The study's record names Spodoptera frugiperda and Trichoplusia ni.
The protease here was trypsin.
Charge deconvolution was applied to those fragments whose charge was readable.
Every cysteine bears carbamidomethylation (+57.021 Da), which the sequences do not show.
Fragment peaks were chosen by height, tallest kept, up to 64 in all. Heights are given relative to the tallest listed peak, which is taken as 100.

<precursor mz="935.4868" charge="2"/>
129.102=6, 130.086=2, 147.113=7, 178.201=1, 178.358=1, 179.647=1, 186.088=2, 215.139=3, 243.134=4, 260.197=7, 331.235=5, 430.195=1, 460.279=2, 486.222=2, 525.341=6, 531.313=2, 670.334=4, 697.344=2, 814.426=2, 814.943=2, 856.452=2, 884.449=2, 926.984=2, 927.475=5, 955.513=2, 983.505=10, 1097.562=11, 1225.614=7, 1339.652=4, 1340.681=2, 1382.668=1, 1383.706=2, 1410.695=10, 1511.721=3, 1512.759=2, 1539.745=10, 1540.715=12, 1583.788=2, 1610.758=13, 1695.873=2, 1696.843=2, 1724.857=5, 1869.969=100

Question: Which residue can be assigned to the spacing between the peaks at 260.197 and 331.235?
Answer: The gap amounts to 71.038; the matching residue is alanine (A) at residue mass 71.037.

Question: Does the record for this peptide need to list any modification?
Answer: No reportable modification.

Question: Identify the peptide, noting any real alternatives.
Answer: LENELREVNQNAEALK [99%]

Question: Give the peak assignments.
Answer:
1869.97 → parent
1610.76 → b14
1097.56 → b9
1410.70 → b12
1539.75 → b13
983.51 → b8
147.11 → y1
1225.61 → b10
260.20 → y2
129.10 → y1-H2O
331.24 → y3
1339.65 → b11
670.33 → b11(2+)
243.13 → b2
215.14 → a2
130.09 → y1-NH3
460.28 → y4
884.45 → b7
486.22 → b4
814.43 → y14(2+)
186.09 → int NA
697.34 → b12-NH3(2+)
856.45 → a7
531.31 → y5
926.98 → parent-NH3(2+)